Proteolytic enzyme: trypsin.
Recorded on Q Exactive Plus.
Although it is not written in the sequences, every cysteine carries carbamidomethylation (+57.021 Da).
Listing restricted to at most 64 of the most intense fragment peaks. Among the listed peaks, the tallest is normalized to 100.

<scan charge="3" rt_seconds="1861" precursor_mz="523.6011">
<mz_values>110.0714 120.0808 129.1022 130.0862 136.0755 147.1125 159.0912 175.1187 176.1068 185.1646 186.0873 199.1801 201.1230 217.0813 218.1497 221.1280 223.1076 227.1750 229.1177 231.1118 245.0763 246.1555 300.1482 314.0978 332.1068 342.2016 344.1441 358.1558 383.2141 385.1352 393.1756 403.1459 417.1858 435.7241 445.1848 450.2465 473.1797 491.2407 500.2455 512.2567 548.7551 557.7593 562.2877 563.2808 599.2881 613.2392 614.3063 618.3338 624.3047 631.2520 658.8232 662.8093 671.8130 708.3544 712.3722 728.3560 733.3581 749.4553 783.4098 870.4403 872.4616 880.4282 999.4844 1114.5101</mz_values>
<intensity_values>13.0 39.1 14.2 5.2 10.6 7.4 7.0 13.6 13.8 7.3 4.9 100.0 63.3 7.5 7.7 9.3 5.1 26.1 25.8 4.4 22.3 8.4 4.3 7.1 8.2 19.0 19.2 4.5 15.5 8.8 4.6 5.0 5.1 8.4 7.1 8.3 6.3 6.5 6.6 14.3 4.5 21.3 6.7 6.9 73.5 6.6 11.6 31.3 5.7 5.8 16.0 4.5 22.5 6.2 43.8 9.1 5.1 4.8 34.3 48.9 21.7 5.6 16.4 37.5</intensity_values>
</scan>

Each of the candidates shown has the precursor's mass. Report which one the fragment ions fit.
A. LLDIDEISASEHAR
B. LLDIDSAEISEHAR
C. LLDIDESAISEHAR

C, sequence LLDIDESAISEHAR.

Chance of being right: 99%
Interpreted peaks:
  110.0714 imm(H)
  175.1187 y1
  199.1801 a2
  201.1230 int IS
  217.0813 int ES
  227.1750 b2
  229.1177 int LD
  245.0763 int DE
  246.1555 y2
  300.1482 y5^2
  314.0978 int DES-18
  332.1068 int DES
  342.2016 b3
  344.1441 int DID
  383.2141 y3
  403.1459 int DESA
  435.7241 y8^2
  491.2407 y9-18^2
  500.2455 y9^2
  512.2567 y4
  548.7551 y10-18^2
  557.7593 y10^2
  599.2881 y5
  614.3063 y11^2
  662.8093 y12-18^2
  671.8130 y12^2
  712.3722 y6
  728.3560 y13^2
  783.4098 y7
  870.4403 y8
  999.4844 y9
  1114.5101 y10